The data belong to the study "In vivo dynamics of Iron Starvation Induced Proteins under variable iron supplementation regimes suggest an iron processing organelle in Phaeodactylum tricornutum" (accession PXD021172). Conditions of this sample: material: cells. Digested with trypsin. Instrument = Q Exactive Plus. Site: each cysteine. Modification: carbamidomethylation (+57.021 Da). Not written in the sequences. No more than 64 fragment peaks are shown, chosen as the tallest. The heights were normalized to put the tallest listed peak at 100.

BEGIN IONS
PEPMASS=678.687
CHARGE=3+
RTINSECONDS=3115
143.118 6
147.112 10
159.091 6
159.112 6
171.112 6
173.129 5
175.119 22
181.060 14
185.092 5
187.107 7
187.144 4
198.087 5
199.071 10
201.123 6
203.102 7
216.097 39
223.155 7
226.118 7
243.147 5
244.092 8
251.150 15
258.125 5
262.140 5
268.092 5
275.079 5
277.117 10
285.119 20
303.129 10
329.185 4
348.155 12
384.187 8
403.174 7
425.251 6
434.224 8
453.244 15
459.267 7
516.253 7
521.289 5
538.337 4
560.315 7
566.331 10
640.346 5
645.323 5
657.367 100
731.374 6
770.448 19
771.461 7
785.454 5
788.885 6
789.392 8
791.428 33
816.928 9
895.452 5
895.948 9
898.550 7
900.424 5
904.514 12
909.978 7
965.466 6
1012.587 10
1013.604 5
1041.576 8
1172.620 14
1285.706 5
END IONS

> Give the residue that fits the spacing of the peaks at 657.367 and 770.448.
The observed gap, 113.081, agrees with the residue mass of leucine or isoleucine (L/I), 113.084.

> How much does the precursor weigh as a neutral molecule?
That works out to 2033.039 Da: (m/z − 1.00728) × 3.

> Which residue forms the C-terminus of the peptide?
Arginine, R.

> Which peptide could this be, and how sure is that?
SQSVFEALCNKIPSGAAVR 0.99

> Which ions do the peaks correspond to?
- internal-AV-CO, 143.118
- internal-SV-CO, 159.112
- internal-AV, 171.112
- y1+, 175.119
- internal-PS, 185.092
- internal-SV, 187.107
- b2-H2O+, 198.087
- b2-NH3+, 199.071
- b2+, 216.097
- internal-NK, 243.147
- internal-CN, 275.079
- internal-FE, 277.117
- b3-H2O+, 285.119
- b3+, 303.129
- y7++, 329.185
- internal-FEA, 348.155
- b4-H2O+, 384.187
- internal-CNK, 403.174
- y6+, 560.315
- y7-NH3+, 640.346
- y7+, 657.367
- y8+, 770.448
- y15++, 816.928
- y9+, 898.550
- y17++, 909.978
- y10+, 1012.587
- y11+, 1172.620
- y12+, 1285.706

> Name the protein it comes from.
Aldehyde dehydrogenase domain-containing protein (PTTT1_LOCUS35061, A0A8J9TA36), residues 377 to 395.

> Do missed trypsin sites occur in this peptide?
1, located after K11.

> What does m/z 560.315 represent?
Identity of m/z 560.315: y6+ - the last 6 residues (SGAAVR), charge 1+.

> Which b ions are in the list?
b2 and b3.